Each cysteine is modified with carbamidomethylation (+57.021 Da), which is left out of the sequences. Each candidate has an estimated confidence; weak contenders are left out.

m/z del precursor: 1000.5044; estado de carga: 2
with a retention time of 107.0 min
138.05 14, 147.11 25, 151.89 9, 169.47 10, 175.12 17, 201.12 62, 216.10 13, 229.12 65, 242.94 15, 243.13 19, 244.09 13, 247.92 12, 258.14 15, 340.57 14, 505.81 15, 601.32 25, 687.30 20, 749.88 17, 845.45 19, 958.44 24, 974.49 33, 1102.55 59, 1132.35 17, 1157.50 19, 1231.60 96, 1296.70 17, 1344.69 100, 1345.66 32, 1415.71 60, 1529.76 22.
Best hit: VELENALEQEQESLVNR, 99%
Modified residues: none
Formula: C83H138N24O33
Calculated mass: 1998.9858 Da
Mass error: +4.2 ppm
Matched intensity: 66%
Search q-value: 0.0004
Stretches of unproven order: V1-E2, L3-E4, Q11-N16
Explained peaks:
- 1344.69: y11
- 1231.60: y10
- 229.12: b2
- 201.12: a2
- 1415.71: y12
- 1102.55: y9
- 974.49: y8
- 1529.76: y13
- 243.13: int. EL
- 845.45: y7
- 175.12: y1
- 216.10: int. EN-CO
- 244.09: int. EN

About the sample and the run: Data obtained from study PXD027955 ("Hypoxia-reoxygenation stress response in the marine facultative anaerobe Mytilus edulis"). The biological source of the sample is Mytilus edulis. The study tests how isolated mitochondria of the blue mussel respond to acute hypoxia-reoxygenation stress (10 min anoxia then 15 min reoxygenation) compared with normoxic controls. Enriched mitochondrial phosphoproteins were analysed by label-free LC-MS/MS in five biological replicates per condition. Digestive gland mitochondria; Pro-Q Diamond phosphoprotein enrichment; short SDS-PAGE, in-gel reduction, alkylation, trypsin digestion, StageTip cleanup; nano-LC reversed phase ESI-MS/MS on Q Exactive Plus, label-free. Experimental condition: material: digestive gland mitochondria; extract: phosphoprotein enrichment; treatment: normoxic control. The peptides come from proteins digested with trypsin.